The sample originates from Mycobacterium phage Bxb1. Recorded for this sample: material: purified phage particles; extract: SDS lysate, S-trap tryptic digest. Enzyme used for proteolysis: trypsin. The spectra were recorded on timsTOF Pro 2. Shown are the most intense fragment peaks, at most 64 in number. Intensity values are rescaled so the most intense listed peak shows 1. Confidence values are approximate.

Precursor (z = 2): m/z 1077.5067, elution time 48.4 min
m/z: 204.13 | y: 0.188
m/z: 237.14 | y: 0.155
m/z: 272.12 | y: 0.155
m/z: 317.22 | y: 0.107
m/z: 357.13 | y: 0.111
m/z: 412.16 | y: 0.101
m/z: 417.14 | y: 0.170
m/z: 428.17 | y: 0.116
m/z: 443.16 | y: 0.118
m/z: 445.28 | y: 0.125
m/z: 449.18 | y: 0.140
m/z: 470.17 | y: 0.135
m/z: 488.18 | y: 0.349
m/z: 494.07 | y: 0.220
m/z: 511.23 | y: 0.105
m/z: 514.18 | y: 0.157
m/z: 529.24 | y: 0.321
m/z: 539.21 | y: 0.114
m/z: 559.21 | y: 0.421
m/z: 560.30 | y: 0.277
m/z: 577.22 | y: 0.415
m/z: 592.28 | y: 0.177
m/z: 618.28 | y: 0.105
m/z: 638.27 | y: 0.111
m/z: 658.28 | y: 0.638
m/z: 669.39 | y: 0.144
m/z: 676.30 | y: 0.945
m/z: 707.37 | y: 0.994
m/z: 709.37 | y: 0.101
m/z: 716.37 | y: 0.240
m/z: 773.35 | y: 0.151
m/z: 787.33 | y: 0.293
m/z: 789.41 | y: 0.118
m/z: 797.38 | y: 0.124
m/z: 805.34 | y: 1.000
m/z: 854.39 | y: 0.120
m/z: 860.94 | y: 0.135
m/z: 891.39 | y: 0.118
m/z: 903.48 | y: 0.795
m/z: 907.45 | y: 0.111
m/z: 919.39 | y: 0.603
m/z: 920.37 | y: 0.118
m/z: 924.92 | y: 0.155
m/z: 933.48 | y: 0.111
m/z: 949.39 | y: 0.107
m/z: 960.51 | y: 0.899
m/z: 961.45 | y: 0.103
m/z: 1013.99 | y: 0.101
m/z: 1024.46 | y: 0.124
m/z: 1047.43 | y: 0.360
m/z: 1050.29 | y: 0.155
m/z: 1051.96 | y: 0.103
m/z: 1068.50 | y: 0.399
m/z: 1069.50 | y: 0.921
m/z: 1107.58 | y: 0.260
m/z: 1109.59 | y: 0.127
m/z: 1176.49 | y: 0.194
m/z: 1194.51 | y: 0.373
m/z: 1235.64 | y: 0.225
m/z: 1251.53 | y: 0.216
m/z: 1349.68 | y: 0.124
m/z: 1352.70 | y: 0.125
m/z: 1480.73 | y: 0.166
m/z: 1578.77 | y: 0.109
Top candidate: ESMSAAVENQFGPVFDQLGK (prob. 99%)
Mods: none
Mass error: -5.1 ppm
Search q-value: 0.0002
Protein: Tapemeasure protein (22, Q9B099)
Position in protein: 163-182
Organism: Mycobacterium phage
Neutral mass: 2152.999 Da
Assigned peaks: y3 317.22; b4-H2O 417.14; y4 445.28; b5-H2O 488.18; b6-H2O 559.21; y5 560.30; b6 577.22; b7-H2O 658.28; b7 676.30; y6 707.37; b8-H2O 787.33; y14 2+ 789.41; b8 805.34; a9 891.39; y8 903.48; b9 919.39; y9 960.51; b10 1047.43; precursor-H2O 2+ 1068.50; y10 1107.58; b11-H2O 1176.49; b11 1194.51; y11 1235.64; b12 1251.53; y12 1349.68